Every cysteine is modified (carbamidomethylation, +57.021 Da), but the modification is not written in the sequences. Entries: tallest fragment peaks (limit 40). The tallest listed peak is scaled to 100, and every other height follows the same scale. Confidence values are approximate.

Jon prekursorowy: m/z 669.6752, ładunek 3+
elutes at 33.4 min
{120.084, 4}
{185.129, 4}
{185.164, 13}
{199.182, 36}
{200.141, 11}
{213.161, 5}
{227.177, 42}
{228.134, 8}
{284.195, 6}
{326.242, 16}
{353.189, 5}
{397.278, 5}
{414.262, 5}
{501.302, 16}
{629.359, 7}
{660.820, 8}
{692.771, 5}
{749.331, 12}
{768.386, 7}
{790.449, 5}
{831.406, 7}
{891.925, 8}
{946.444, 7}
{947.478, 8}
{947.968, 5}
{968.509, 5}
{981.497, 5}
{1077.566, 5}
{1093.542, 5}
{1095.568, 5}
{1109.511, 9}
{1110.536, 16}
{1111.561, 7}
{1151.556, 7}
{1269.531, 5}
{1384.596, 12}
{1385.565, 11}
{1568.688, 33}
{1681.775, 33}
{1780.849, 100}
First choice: LIVIALDCYDSDGAPEKK (confidence 99%)
Mods: only the fixed ones
Elemental formula: C88H143N21O30S
Theoretical neutral mass: 2006.0030 Da
Mass error: +0.4 ppm
Share of listed intensity explained: 73%
Bonds covered: 12 of 17
Protein's organism: Actinidia chinensis
Residues whose order the peaks leave open: S11-D12, G13-A14, P15-K18
Annotation:
{120.084, 4} = ?
{185.129, 4} = int IA
{185.164, 13} = int IV-CO
{199.182, 36} = a2
{200.141, 11} = ?
{213.161, 5} = int IV
{227.177, 42} = b2
{228.134, 8} = ?
{284.195, 6} = int VIA
{326.242, 16} = b3
{353.189, 5} = ?
{397.278, 5} = int IVIA
{414.262, 5} = ?
{501.302, 16} = y4
{629.359, 7} = y6
{660.820, 8} = ?
{692.771, 5} = ?
{749.331, 12} = y13++
{768.386, 7} = ?
{790.449, 5} = ?
{831.406, 7} = y8
{891.925, 8} = ?
{946.444, 7} = y9
{947.478, 8} = y17++
{947.968, 5} = ?
{968.509, 5} = ?
{981.497, 5} = ?
{1077.566, 5} = ?
{1093.542, 5} = ?
{1095.568, 5} = ?
{1109.511, 9} = y10
{1110.536, 16} = ?
{1111.561, 7} = ?
{1151.556, 7} = ?
{1269.531, 5} = y11
{1384.596, 12} = y12
{1385.565, 11} = ?
{1568.688, 33} = y14
{1681.775, 33} = y15
{1780.849, 100} = y16

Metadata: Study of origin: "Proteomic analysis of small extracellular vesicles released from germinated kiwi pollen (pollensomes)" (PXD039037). Biological source: Actinidia chinensis. Experimental condition: material: extracellular vesicles from pollen; treatment: germinated pollen; medium: germination medium (10% sucrose, boric acid, calcium nitrate). The proteins underwent trypsin digestion. Instrument | TripleTOF 6600.